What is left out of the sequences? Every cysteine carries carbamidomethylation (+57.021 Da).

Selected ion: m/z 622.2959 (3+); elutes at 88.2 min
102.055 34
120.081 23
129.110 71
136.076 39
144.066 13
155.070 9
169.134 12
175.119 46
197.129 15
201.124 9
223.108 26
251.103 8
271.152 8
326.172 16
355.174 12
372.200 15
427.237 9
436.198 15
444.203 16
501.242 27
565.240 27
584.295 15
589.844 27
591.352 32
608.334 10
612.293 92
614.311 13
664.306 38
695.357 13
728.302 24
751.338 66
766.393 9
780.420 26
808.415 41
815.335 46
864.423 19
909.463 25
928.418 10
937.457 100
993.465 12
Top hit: [+42.0106]-MNRPAPVEISYENM[+15.9949]R [0.99]
Formula: C78H125N23O26S2
Explained intensity: 79%
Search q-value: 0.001
Species: Homo sapiens
Residues the ladder does not order: M1-R3, P4-A5, N13-M14
Ion assignments:
y1: 175.119
y3: 436.198
y4: 565.240
y5: 728.302
y6: 815.335
y7: 928.418
b3: 444.203
b5: 612.293
b6(2+): 355.174
b7: 808.415
b8: 937.457
y3-CH4SO: 372.200
y4-CH4SO: 501.242
y5-CH4SO: 664.306
y6-CH4SO: 751.338
y7-CH4SO: 864.423
y8-CH4SO: 993.465
a5: 584.295
a7: 780.420
a8: 909.463
int PV-CO: 169.134
int PV: 197.129
int IS: 201.124
int SY-CO: 223.108
int SY: 251.103
int NR: 271.152
int PVE: 326.172
imm E: 102.055
imm Y: 136.076

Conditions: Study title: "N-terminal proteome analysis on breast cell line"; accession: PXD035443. Species of origin: Homo sapiens. Proteolysis was carried out with trypsin. MS2 spectra: HCD, acquired on Q Exactive.